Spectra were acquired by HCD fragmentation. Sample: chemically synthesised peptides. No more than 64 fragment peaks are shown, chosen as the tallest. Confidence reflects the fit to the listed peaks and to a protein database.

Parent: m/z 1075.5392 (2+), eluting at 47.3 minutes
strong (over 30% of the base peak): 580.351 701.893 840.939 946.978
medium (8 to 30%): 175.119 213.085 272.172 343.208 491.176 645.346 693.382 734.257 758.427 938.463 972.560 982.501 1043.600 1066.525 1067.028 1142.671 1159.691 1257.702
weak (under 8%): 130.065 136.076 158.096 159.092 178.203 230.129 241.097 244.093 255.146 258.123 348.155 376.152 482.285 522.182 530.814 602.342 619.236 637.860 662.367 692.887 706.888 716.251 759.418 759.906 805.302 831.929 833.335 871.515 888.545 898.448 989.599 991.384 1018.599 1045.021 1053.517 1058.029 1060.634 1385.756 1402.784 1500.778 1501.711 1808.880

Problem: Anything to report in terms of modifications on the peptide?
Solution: No, nothing to report.

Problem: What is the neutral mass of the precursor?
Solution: 2149.064 Da, calculated as (m/z − 1.00728) × 2.

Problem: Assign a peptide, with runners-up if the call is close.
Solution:
  WAPDYDQDVATLLYRAPR, probability 99%

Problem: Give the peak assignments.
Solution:
y(1): 175.12
y(2): 272.17
y(3): 343.21
y(5): 662.37
y(7): 888.55
y(8): 989.60
y(9): 1060.63
y(9)++: 530.81
y(10): 1159.69
y(10)++: 580.35
y(11)++: 637.86
y(12): 1402.78
y(12)++: 701.89
y(13)++: 759.42
y(14)++: 840.94
y(15)++: 898.45
y(16)++: 946.98
y(17)++: 982.50
b(2): 258.12
b(8): 991.38
y(2)-NH3: 255.15
y(4)-NH3: 482.29
y(5)-NH3: 645.35
y(6)-NH3: 758.43
y(7)-NH3: 871.52
y(8)-NH3: 972.56
y(9)-NH3: 1043.60
y(10)-NH3: 1142.67
y(11)-NH3: 1257.70
y(12)-NH3: 1385.76
y(12)-H2O++: 692.89
y(12)-NH3++: 693.38
y(13)-NH3: 1500.78
y(14)-H2O++: 831.93
y(16)-NH3++: 938.46
a(2): 230.13
precursor-H2O++: 1066.53
precursor-NH3++: 1067.03
internal-PD: 213.09
internal-DQ: 244.09
internal-PDY: 376.15
internal-PDYD: 491.18
internal-DYDQ: 522.18
internal-PDYDQ: 619.24
Imm-Y: 136.08
Imm-W: 159.09

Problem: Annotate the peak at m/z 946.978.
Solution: That peak, m/z 946.978, is y(16)++: the last 16 residues (PDYDQDVATLLYRAPR), charge 2+.

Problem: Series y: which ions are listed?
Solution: y1, y2, y3, y5, y7, y8, y9, y10, y11, y12, y13, y14, y15, y16 and y17.